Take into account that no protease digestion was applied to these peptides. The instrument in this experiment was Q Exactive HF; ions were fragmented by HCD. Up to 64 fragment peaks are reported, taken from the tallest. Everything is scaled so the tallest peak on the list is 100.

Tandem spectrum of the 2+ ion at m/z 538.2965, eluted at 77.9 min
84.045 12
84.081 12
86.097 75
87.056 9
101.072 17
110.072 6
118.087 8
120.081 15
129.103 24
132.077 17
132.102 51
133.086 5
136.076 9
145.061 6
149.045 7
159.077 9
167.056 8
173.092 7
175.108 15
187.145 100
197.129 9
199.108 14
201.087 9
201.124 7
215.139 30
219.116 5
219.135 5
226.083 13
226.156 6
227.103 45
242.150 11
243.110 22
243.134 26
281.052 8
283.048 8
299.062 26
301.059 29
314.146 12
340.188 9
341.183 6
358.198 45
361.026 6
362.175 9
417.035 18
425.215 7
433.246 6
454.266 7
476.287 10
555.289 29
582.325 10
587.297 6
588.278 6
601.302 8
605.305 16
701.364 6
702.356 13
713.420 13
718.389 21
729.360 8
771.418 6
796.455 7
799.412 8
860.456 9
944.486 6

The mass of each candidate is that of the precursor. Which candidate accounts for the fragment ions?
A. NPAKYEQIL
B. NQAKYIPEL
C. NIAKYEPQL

B - NQAKYIPEL.

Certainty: 0.99
Peak annotations: 84.05 = Imm-E-H2O; 84.08 = Imm-K-NH3; 86.10 = Imm-L/I; 87.06 = a1; 101.07 = Imm-Q; 132.10 = y1; 136.08 = Imm-Y; 226.08 = b2-NH3; 243.11 = b2; 243.13 = y2-H2O; 314.15 = b3; 340.19 = y3-H2O; 358.20 = y3; 425.22 = b4-NH3; 476.29 = AKYI internal; 587.30 = b5-H2O; 588.28 = b5-NH3; 605.31 = b5; 701.36 = b6-NH3; 718.39 = b6; 944.49 = b8